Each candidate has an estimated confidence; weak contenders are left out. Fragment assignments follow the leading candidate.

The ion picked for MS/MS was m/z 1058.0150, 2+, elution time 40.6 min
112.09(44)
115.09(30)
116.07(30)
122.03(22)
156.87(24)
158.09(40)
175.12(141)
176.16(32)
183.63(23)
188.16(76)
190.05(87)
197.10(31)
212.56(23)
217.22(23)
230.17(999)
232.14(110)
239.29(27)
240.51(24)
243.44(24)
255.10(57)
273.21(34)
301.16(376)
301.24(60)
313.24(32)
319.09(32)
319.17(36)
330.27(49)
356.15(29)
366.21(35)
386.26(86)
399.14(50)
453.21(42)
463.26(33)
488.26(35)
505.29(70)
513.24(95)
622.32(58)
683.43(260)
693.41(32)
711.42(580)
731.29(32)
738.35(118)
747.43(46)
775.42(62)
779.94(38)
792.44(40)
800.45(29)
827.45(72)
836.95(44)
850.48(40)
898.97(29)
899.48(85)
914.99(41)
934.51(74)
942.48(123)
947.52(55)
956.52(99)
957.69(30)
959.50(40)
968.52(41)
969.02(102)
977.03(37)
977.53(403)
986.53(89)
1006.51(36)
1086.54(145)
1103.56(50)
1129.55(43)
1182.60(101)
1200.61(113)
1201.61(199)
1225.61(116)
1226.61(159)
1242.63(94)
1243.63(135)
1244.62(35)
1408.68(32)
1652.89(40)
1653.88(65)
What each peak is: imm. R-NH3 at 112.09, y1-NH3 at 158.09, y1 at 175.12, b1 at 190.05, tag ion at 230.17, y2 at 232.14, b2-CH4SO at 255.10, y3-H3PO4 at 301.16, b2 at 319.09, y3 at 399.14, y5-H3PO4 at 513.24, b4-CH4SO at 711.42, y7-H3PO4 at 738.35, a4 at 747.43, b4 at 775.42, b12-H2O(2+) at 792.44, y13-H3PO4(2+) at 800.45, y14(2+) at 898.97, y12-H3PO4 at 1242.63, y12-H3PO4 M+1 at 1243.63, b13-CH4SO at 1652.89, b13-CH4SO M+1 at 1653.88
Best candidate: [Acetyl]-M[Oxidation]EVK[TMT6plex]PPPGRPQPDS[Phospho]GR (99%)
Elemental formula: C84[13C]4H145N25[15N]O30PS | Calculated monoisotopic mass: 2114.0183 Da | Cleavages seen: 6 of 15 | Protein's organism: Homo sapiens | Measured neutral mass: 2114.015 Da

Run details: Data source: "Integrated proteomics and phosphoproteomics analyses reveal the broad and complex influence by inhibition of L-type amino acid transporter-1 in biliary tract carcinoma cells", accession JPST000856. Species of origin: Homo sapiens. Sample details: strain: KKU-100; material: biliary tract cancer cells; extract: IMAC phosphopeptide enrichment. Proteins were cut into peptides with trypsin. MS instrument: Q Exactive.